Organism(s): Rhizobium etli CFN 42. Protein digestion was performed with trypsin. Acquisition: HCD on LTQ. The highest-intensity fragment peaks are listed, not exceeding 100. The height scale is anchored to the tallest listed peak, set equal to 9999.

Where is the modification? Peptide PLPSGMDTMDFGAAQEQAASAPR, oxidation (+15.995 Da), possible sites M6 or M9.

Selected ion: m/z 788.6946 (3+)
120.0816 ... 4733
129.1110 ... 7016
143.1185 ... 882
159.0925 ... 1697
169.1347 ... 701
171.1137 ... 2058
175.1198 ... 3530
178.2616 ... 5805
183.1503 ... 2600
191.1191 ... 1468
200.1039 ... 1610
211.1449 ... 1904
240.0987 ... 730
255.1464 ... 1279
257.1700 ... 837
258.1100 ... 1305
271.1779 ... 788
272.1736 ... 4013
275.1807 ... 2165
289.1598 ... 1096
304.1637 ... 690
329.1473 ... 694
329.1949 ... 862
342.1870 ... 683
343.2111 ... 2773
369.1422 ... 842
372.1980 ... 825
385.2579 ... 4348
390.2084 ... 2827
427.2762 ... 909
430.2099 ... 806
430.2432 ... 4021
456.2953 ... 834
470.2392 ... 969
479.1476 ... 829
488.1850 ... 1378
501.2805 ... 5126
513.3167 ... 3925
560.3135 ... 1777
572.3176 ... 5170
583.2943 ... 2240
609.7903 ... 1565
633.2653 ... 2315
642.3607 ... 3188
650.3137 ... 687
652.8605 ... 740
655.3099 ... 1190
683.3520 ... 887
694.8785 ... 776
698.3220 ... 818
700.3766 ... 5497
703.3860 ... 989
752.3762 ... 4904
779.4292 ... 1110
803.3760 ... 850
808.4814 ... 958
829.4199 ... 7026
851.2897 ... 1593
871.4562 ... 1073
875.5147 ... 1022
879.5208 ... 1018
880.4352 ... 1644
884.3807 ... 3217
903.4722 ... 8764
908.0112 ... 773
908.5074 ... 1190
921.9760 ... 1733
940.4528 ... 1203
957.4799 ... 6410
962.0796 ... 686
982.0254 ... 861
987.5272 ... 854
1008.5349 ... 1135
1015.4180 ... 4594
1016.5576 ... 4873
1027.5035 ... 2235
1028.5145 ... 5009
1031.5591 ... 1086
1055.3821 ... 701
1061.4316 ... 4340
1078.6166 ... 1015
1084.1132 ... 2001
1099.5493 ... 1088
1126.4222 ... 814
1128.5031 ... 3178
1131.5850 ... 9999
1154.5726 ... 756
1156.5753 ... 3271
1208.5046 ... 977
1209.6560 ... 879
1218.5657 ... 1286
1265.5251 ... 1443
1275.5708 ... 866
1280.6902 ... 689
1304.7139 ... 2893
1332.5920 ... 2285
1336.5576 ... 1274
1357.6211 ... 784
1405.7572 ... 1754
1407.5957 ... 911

M9, not M6, is consistent with b6 at 583.2943 and b7 at 698.3220. Site assignment: M9 (PLPSGMDTM[+15.9949]DFGAAQEQAASAPR).

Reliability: 0.98
Marked peaks: imm F = 120.0816, y1 = 175.1198, a2 = 183.1503, internal-GAA = 200.1039, b2 = 211.1449, y2-NH3 = 255.1464, y2 = 272.1736, internal-AQE = 329.1473, y3 = 343.2111, y4 = 430.2432, y9-H2O++ = 470.2392, internal-DTM[+15.9949]D = 479.1476, internal-PSGMD = 488.1850, y5 = 501.2805, y6 = 572.3176, b6 = 583.2943, y7-NH3 = 683.3520, b7 = 698.3220, y7 = 700.3766, y8 = 829.4199, y9-NH3 = 940.4528, y9 = 957.4799, y10 = 1028.5145, b10 = 1061.4316, y11 = 1099.5493, y12 = 1156.5753, b11 = 1208.5046, b12 = 1265.5251, b13 = 1336.5576, b14 = 1407.5957